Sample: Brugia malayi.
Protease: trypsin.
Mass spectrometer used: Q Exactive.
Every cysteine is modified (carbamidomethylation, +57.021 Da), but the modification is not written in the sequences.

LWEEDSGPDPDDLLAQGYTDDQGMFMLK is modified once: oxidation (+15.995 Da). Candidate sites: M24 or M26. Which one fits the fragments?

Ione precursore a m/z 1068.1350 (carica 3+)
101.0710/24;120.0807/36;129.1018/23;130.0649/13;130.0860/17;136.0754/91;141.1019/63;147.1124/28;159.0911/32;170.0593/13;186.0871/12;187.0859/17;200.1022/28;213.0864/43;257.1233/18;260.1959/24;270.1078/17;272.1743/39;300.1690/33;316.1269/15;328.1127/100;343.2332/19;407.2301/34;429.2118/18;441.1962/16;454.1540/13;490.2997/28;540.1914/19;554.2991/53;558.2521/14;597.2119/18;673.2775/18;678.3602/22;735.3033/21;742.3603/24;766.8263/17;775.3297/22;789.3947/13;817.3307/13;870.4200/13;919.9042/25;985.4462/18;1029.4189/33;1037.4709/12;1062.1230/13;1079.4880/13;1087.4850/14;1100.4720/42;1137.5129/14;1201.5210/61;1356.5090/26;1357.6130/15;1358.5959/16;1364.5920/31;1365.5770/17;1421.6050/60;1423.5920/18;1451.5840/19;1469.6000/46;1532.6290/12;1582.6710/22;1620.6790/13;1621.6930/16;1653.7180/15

Compatible with y3 at 407.2301 and y4 at 554.2991: M26. Not compatible: M24. site: M26 | peptide: LWEEDSGPDPDDLLAQGYTDDQGMFM(ox)LK.

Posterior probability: 0.99
Assignments:
101.0710: imm Q
120.0807: imm F
129.1018: y1-H2O
130.0860: y1-NH3
136.0754: imm Y
147.1124: y1
159.0911: imm W
186.0871: internal-QG
200.1022: internal-AQ
213.0864: internal-PD
257.1233: internal-AQG
260.1959: y2
270.1078: internal-GPD
272.1743: a2
300.1690: b2
316.1269: internal-WE
328.1127: internal-DPD
343.2332: y3-CH4SO
407.2301: y3
429.2118: b3
441.1962: internal-PDDL
490.2997: y4-CH4SO
540.1914: internal-PDPDD
554.2991: y4
558.2521: b4
673.2775: b5
678.3602: y6-CH4SO
742.3603: y6
766.8263: y13-NH3^2
775.3297: y13^2
817.3307: b7
870.4200: y7
985.4462: y8
1029.4189: b9
1062.1230: p-H2O^3
1087.4850: y19^2
1100.4720: y9
1137.5129: y10-CH4SO
1201.5210: y10
1356.5090: b12
1364.5920: y11
1421.6050: y12
1451.5840: b13-H2O
1469.6000: b13
1532.6290: y13-NH3
1582.6710: b14
1620.6790: y14
1621.6930: y14 isotope
1653.7180: b15